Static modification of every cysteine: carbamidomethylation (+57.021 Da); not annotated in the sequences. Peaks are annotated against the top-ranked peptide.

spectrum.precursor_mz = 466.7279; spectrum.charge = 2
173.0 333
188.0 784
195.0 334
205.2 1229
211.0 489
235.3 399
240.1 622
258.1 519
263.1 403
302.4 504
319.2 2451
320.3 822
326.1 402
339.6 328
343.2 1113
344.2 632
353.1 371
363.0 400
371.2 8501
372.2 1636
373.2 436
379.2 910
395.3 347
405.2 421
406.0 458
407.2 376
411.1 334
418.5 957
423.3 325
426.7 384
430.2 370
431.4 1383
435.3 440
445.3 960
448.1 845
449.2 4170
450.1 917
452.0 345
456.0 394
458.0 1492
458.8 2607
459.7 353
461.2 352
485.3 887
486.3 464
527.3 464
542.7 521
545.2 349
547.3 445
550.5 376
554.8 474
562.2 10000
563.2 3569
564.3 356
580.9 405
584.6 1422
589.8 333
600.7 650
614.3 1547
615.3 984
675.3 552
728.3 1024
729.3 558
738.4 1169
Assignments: 240.1 = b(3)-H2O | 258.1 = b(3) | 319.2 = y(2) | 343.2 = a(4) | 353.1 = b(4)-H2O | 371.2 = b(4) | 372.2 = b(4) iso1 | 430.2 = y(3)-H2O | 448.1 = y(3) | 458.0 = precursor-H2O++ | 485.3 = b(5) | 545.2 = y(4)-NH3 | 562.2 = y(4) | 563.2 = y(4) iso1 | 614.3 = b(6) | 675.3 = y(5) | 728.3 = b(7) | 729.3 = b(7) iso1
ID: GSLINENW
Confidence in the match: 99%
Modified residues: none
Elemental formula: C41H61N11O14
Calculated monoisotopic mass: 931.4399 Da
Matched intensity: 53%
Backbone bonds with an ion: 5 of 7
Organism: Bos taurus
Observed mass: 931.441 Da
Peptide ends: one end was not made by the enzyme

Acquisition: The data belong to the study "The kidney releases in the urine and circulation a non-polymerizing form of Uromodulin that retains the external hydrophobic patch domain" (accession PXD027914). The sample analysed here came from Homo sapiens. Recorded for this sample: method: Orbitrap Fusion Lumos, chymotrypsin digest, CID. The enzyme used for digestion was chymotrypsin. Fragmentation = CID. The fragment scans are low resolution (about ±0.5 m/z).